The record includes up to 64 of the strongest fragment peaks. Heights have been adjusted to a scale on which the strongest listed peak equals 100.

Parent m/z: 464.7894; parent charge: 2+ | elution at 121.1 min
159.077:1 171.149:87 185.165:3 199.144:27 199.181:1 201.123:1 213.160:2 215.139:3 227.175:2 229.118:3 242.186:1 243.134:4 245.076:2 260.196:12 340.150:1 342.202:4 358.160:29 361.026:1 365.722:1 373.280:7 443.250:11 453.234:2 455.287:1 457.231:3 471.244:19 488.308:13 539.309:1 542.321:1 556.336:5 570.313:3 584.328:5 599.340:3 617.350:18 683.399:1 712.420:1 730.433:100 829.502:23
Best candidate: VVLEDLLK 99%
Precursor mass error: +0.2 ppm | Cleavages seen: 6 of 7 | Protein match: Alkyl hydroperoxide reductase C (ahpC1, O66779) | Organism: Aquifex aeolicus | Measured neutral mass: 927.564 Da | Stretches of unproven order: L7-K8
Peak annotations:
y6	730.433
a2	171.149
int. LED	358.160
b2	199.144
y7	829.502
int. LEDL	471.244
y5	617.350
y4	488.308
y2	260.196
y3	373.280
int. VLE	342.202
int. LE	243.134
int. VL-CO	185.165
int. DL	229.118
int. LE-CO	215.139
y5-H2O	599.340
int. VLED	457.231
int. VL	213.160
int. ED	245.076
int. LL	227.175
y2-H2O	242.186
y6^2+	365.722
int. LED-H2O	340.150
int. LL-CO	199.181
int. DL-CO	201.123
y6-H2O	712.420

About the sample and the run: The biological material was derived from Aquifex aeolicus. Experimental condition: strain: VF5; material: cells; medium: SME mineral medium with thiosulfate under H2/CO2; time: late exponential phase; extract: total protein extract (5% SDS), S-Trap digestion. The digestion used trypsin. The mass spectrometer used was Q Exactive, with HCD as the fragmentation method.